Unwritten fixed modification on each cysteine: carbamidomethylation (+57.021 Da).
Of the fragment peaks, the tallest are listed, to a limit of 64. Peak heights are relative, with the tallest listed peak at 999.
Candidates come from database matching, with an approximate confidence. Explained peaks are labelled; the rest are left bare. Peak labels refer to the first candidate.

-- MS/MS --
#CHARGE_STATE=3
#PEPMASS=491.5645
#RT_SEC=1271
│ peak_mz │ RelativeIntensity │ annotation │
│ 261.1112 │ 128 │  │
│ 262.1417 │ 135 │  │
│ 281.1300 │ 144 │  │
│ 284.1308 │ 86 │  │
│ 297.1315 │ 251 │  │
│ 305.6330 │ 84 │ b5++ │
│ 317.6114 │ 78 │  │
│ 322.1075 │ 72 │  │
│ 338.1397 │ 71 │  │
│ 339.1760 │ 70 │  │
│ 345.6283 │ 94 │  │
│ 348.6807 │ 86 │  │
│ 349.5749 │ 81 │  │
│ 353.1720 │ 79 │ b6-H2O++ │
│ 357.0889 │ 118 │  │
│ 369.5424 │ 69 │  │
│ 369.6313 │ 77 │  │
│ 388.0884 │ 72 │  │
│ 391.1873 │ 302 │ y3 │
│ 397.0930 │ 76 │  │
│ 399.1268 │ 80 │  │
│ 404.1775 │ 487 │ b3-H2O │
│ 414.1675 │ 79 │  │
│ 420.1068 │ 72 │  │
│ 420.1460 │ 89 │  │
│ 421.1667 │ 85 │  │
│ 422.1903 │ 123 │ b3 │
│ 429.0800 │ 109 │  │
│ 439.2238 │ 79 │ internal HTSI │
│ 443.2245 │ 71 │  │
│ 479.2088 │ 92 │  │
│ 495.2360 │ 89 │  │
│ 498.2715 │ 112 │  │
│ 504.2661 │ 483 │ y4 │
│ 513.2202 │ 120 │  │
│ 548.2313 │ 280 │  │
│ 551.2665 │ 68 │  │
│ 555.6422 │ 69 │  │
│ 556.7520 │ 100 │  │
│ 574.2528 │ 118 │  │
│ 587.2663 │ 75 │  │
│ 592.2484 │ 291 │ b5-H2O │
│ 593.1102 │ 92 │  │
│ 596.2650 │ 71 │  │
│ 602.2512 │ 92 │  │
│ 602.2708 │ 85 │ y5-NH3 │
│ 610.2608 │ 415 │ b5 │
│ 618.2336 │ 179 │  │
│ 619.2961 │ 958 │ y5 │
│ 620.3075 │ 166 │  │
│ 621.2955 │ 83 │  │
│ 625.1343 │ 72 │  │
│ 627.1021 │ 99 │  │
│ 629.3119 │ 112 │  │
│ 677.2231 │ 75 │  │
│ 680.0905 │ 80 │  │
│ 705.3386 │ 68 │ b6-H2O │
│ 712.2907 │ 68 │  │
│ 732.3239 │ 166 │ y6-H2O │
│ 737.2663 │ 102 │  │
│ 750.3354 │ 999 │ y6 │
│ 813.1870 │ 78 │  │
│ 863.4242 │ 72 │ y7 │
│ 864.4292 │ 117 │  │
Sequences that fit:
1. HFHTSIMDLSER (0.90)
Calculated mass: 1471.6878 Da
Precursor mass error: -10.9 ppm
Bond coverage: 6 of 11
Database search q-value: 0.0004
Neutral mass: 1471.672 Da

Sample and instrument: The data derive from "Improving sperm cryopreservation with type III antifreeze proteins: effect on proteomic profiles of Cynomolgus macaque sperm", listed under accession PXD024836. Enzymatic digestion was performed using trypsin. Measured on timsTOF Pro.